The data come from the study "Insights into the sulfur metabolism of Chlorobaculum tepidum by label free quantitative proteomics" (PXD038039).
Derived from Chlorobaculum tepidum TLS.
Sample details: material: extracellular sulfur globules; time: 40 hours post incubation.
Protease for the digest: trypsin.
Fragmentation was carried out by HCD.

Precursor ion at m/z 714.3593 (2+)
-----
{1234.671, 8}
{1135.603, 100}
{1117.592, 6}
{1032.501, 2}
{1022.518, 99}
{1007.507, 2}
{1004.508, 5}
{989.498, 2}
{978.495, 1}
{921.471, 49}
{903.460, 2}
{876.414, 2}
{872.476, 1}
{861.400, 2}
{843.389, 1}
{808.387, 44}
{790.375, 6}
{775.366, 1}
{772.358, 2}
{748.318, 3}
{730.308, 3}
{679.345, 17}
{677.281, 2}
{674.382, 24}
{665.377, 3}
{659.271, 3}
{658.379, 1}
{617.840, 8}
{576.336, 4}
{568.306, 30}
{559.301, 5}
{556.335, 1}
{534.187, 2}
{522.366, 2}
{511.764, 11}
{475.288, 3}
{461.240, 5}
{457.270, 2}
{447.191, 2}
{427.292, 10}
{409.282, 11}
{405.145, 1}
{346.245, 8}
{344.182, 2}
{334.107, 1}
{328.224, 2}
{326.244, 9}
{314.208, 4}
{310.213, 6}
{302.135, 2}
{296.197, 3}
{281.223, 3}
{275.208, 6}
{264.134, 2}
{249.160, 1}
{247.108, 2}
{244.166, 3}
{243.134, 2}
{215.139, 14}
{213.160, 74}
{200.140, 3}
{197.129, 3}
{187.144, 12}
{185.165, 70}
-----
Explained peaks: y2 at 244.166, y6 at 658.379, y8 at 872.476, a2 at 264.134
Peptide call: QYYTDVAETLPK
Certainty: fairly confident
Mods: none; Formula: C65H98N14O22; Precursor error: +4.2 ppm; Share of listed intensity explained: 1%; Cleavages seen: 3 of 11; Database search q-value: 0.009